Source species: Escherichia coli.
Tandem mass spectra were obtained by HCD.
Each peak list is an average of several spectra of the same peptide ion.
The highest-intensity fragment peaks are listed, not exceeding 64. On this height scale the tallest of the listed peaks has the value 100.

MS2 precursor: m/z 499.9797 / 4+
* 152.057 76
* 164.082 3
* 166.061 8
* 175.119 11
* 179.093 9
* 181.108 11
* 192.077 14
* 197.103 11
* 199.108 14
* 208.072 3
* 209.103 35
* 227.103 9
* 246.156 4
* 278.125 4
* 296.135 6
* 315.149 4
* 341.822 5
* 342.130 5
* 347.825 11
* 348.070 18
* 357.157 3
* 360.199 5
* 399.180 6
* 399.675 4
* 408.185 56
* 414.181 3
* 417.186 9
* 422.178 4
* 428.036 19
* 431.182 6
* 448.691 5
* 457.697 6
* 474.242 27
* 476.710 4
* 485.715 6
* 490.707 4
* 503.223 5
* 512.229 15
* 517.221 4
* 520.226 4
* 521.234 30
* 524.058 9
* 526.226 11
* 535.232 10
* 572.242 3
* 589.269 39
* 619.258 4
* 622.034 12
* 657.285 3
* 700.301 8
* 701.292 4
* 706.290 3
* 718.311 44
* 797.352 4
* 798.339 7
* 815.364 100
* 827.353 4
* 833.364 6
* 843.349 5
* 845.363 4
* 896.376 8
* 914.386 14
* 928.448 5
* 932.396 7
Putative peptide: AHSHSHTSSHLPEDNNAR, 99%
Modifications: none
Formula: C80H121N31O30
Monoisotopic mass: 1995.8896 Da
Share of listed intensity explained: 60%
Cleavages seen: 14 of 17
Protein match: Zinc transporter ZitB (zitB, P75757)
Residues: 2-19
Residues the ladder does not order: A1-H2, H4-S5, T7-S8
Matched peaks: 175.12 -> y1 | 181.11 -> a2 | 199.11 -> PE-CO internal | 209.10 -> b2 | 227.10 -> PE internal | 246.16 -> y2 | 278.13 -> b3-H2O | 296.14 -> b3 | 342.13 -> PED internal | 357.16 -> b10 3+ | 360.20 -> y3 | 399.18 -> y7-H2O 2+ | 399.68 -> y7-NH3 2+ | 408.19 -> y7 2+ | 414.18 -> b8-H2O 2+ | 457.70 -> b9-H2O 2+ | 474.24 -> y4 | 520.23 -> b5 | 526.23 -> b10-H2O 2+ | 535.23 -> b10 2+ | 572.24 -> y5-NH3 | 589.27 -> y5 | 657.29 -> b6 | 700.30 -> y6-H2O | 701.29 -> y6-NH3 | 718.31 -> y6 | 797.35 -> y7-H2O | 798.34 -> y7-NH3 | 815.36 -> y7 | 827.35 -> b8-H2O | 845.36 -> b8 | 914.39 -> b9-H2O | 928.45 -> y8 | 932.40 -> b9